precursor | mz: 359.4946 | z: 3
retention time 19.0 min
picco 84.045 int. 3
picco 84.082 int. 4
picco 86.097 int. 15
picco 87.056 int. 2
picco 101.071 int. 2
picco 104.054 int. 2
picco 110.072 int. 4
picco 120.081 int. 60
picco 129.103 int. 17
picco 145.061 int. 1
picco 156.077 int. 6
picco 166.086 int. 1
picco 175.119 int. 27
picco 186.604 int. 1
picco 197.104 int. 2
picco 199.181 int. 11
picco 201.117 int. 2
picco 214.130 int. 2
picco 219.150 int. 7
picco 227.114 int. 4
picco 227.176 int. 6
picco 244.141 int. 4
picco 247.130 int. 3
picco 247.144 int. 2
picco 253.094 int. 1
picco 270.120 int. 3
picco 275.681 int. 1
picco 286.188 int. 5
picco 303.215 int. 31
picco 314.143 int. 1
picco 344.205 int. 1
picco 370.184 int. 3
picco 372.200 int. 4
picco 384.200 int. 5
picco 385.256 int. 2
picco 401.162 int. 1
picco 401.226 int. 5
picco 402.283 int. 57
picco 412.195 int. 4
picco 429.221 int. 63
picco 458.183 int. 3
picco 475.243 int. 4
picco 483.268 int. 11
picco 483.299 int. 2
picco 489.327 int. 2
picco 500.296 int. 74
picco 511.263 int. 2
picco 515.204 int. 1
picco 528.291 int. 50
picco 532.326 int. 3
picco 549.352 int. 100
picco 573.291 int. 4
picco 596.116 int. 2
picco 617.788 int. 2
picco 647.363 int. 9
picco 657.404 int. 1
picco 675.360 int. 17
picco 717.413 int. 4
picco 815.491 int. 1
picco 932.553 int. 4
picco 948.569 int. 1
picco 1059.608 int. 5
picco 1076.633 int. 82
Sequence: GRFGGSGGMNH
Assignment confidence: 0.90
Also possible: none
Formula: C43H65N17O14S | Monoisotopic mass: 1075.4618 Da | Precursor mass error: +0.2 ppm | Bond coverage: 7 of 10 | Taxon: Homo sapiens | Precursor neutral mass: 1075.462 Da | Order taken from the database: G1-R2, F3-G5
What each peak is: imm(N) = 87.056 | imm(M) = 104.054 | imm(H) = 110.072 | imm(F) = 120.081 | y1 = 156.077 | b2-NH3 = 197.104 | b2 = 214.130 | y2-NH3 = 253.094 | y2 = 270.120 | y3 = 401.162 | y4 = 458.183 | b5 = 475.243 | y5 = 515.204
Further peaks fit a co-eluting peptide: SRQGVFVKR/3 at m/z 359.55, with y1 = 175.119 | b2 = 244.141 | y2 = 303.215 | b3 = 372.200 | y3 = 402.283 | b4 = 429.221 | b5 = 528.291 | y4 = 549.352 | b6 = 675.360

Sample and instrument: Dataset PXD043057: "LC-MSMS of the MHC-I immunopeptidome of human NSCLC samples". Taxonomy: Homo sapiens. Experimental condition: material: lung tumor tissue; clinical group: non-small cell lung carcinoma; extract: MHC class I immunoprecipitation (W6/32), eluted peptides. No protease step here; the peptides were measured undigested. Data were collected on orbitrap.